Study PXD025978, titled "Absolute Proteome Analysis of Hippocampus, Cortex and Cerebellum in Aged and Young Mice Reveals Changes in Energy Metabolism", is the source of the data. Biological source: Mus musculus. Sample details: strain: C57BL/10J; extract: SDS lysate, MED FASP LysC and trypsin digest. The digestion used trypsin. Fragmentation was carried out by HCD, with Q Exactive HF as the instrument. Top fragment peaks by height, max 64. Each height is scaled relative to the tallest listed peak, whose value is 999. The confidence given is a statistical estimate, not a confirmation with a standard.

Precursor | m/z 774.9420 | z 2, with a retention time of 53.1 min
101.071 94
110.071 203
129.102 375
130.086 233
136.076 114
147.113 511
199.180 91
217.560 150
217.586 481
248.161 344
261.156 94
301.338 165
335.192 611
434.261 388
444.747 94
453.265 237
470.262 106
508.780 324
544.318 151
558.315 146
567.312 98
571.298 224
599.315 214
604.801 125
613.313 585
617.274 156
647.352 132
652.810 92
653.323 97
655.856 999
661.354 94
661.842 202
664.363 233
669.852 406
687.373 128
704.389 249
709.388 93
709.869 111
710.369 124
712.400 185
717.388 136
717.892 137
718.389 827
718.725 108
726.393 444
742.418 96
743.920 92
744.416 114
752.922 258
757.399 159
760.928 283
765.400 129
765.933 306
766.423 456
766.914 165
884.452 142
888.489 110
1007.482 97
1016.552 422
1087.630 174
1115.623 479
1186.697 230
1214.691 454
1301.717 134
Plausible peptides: {"LIRYIDNQVVSTK": "99%"}
Chemical formula: C69H117N19O21; Calculated monoisotopic mass: 1547.8671 Da; Error: +1.5 ppm; Share of listed intensity explained: 40%; Cleavages seen: 6 of 12; Source protein: CUE domain-containing protein 2 (Cuedc2, Q9CXX9); Protein's organism: Mus musculus; Order taken from the database: L1-N7
Fragment matches:
mz,ion
335.192,y_3
147.113,y_1
1115.623,b_9
766.423,precursor-NH3++
1214.691,b_10
1016.552,b_8
434.261,y_4
129.102,y_1-H2O
248.161,y_2
508.780,b_8++
765.933,precursor-H2O++
130.086,y_1-NH3
1186.697,a_10
1087.630,a_9
558.315,b_9++
1301.717,b_11
136.076,immonium Y
888.489,b_7
101.071,immonium Q
444.747,b_7++
709.388,y_12-H2O++
199.180,a_2